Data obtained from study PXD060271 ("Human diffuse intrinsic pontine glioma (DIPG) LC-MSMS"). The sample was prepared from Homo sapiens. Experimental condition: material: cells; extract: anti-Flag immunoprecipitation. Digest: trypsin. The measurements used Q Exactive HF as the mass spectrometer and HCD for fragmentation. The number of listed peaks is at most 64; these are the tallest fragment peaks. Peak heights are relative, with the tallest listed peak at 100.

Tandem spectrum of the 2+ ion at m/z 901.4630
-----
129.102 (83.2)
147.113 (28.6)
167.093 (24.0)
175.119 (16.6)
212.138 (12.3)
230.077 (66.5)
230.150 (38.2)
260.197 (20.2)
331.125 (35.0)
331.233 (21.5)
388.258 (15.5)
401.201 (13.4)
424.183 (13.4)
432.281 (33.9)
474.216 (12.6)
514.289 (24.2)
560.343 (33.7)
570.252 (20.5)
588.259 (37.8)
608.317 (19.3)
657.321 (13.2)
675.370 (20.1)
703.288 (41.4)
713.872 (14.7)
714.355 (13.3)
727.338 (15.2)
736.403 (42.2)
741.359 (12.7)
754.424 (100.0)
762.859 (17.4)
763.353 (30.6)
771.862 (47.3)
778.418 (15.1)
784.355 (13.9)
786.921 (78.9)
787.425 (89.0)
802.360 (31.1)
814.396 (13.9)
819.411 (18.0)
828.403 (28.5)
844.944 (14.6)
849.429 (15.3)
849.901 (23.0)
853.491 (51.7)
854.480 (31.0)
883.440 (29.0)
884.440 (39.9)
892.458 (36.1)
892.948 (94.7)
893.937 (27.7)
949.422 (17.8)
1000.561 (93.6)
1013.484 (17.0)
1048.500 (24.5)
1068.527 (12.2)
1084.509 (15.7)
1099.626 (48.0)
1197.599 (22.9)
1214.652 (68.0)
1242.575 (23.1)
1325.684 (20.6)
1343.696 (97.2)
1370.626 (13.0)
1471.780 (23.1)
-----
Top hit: NDTKEDVFVH(cam)QTAIK, probability 90%
Mods: carbamidomethylation on H10
Formula: C78H124N22O27
Calculated mass: 1800.9006 Da
Precursor error: +6.0 ppm
Share of listed intensity explained: 77%
Bonds covered: 13 of 14
Measured neutral mass: 1800.911 Da
Residues the ladder does not order: N1-D2
Peak assignments: 147.113 (y1), 260.197 (y2), 331.233 (y3), 432.281 (y4), 560.343 (y5), 754.424 (y6), 853.491 (y7), 1000.561 (y8), 1099.626 (y9), 1214.652 (y10), 1343.696 (y11), 1471.780 (y12), 736.403 (y12(2+)), 786.921 (y13(2+)), 230.077 (b2), 331.125 (b3), 588.259 (b5), 703.288 (b6), 802.360 (b7), 949.422 (b8), 1048.500 (b9), 1242.575 (b10), 1370.626 (b11), 771.862 (b13(2+)), 828.403 (b14(2+)), 129.102 (y1-H2O), 1325.684 (y11-H2O), 778.418 (y13-NH3(2+)), 570.252 (b5-H2O), 784.355 (b7-H2O), 727.338 (b12-H2O(2+)), 762.859 (b13-H2O(2+)), 763.353 (b13-NH3(2+)), 819.411 (b14-H2O(2+)), 892.458 (prec-H2O(2+)), 892.948 (prec-NH3(2+)), 212.138 (int(TK-H2O)), 230.150 (int(TK)), 787.425 (y13(2+)+i)